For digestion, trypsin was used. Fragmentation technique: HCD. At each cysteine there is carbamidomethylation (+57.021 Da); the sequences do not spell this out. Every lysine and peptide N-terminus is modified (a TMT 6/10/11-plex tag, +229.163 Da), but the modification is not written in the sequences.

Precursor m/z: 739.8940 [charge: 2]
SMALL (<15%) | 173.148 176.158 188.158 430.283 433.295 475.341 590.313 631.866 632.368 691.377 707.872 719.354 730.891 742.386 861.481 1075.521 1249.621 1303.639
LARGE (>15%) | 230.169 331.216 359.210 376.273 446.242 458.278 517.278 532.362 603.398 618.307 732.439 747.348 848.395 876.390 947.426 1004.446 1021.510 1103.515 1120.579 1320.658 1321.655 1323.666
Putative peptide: EVCEEAGVK
Estimated probability: 99%
Competing matches: none close
Mods: only the fixed ones; Elemental formula: C57[13C]8H109N13[15N]2O21S; Calculated mass: 1477.7852 Da; Mass error: -8.0 ppm
Assigned peaks:
ion	m/z
intact tag	230.17
a1	331.22
b1	359.21
y1	376.27
a2	430.28
b2	458.28
y2	475.34
y3	532.36
a3	590.31
y4	603.40
b3	618.31
a4	719.35
precursor-H2O++	730.89
y5	732.44
b4	747.35
a5	848.40
y6	861.48
b5	876.39
b6	947.43
b7	1004.45
y7	1021.51
a8	1075.52
b8	1103.52
y8	1120.58